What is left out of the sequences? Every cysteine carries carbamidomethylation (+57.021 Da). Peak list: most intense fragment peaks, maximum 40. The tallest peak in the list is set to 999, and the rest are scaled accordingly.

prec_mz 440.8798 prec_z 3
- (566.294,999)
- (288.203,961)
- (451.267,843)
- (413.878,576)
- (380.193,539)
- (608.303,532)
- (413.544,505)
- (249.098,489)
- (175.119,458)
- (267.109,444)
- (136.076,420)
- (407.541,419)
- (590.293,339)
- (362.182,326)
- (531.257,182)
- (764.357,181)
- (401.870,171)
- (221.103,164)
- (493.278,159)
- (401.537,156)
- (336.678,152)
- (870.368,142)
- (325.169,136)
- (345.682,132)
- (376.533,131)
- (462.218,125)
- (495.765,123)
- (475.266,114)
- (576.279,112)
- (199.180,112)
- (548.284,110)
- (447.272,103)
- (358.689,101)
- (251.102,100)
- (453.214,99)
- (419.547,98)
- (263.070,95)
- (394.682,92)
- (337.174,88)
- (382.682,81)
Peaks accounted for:
566.294 y4
288.203 y2
451.267 y3
380.193 b3
608.303 b5
249.098 b2-H2O
175.119 y1
267.109 b2
136.076 Y immonium
590.293 b5-H2O
362.182 b3-H2O
764.357 y6-CH4SO
493.278 b4
870.368 b7
462.218 y7-H2O 2+
475.266 b4-H2O
548.284 y4-H2O
419.547 prec-CH4SO 3+
263.070 internal DM[+15.9949]
Sequences that fit:
- EHLIDM[+15.9949]DYLR | confident, 99%
Elemental formula: C57H89N15O19S | Monoisotopic mass: 1319.6180 Da | Matched intensity: 66% | Cleavages seen: 8 of 9 | Protein match: Protein translocase subunit SecA (secA, A0A0D8FVV7)

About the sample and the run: The sample material stems from Ferrimicrobium acidiphilum DSM 19497. Peptides were produced with trypsin as the protease. MS instrument: Orbitrap Fusion | fragmentation: HCD.